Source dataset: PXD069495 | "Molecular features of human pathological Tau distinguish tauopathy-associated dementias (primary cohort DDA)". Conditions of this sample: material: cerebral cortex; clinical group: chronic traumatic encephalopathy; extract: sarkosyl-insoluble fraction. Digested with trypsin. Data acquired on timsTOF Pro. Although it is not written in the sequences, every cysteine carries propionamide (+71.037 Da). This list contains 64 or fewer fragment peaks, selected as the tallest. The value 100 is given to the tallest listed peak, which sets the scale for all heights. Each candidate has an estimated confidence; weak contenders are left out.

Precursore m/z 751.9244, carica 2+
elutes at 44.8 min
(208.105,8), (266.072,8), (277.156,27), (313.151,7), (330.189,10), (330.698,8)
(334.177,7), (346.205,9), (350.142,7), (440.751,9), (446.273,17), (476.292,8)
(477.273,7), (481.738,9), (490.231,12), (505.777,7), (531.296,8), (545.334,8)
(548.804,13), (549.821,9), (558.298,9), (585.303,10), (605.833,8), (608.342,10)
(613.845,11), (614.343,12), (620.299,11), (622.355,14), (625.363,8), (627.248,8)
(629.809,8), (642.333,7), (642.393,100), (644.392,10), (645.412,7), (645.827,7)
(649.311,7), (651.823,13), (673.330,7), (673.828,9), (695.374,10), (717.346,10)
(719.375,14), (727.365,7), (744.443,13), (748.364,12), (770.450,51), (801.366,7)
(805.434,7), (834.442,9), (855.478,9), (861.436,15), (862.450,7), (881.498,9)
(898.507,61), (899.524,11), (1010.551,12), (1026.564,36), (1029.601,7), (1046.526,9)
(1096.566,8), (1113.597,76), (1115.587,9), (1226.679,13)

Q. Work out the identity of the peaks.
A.
446.273 → y4
545.334 → y5 +V
642.393 → y6 +P
770.450 → y7 +Q
898.507 → y8 +Q
1026.564 → y9 +Q
1113.597 → y10 +S
1226.679 → y11 +I
613.845 → y11²⁺
695.374 → y12²⁺ +Y
277.156 → b2 +LY
477.273 → b4 +IS
861.436 → b7 +QQQ
625.363 → y6-NH3
440.751 → y8-H2O²⁺
1096.566 → y10-NH3
614.343 → y11²⁺+i

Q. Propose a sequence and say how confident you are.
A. LYISQQQPVTVAR
Chance of being right: 99%

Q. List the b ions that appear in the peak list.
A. b2, b4 and b7.

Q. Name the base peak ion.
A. m/z 642.393 represents y6, namely the last 6 residues (PVTVAR), charge 1+.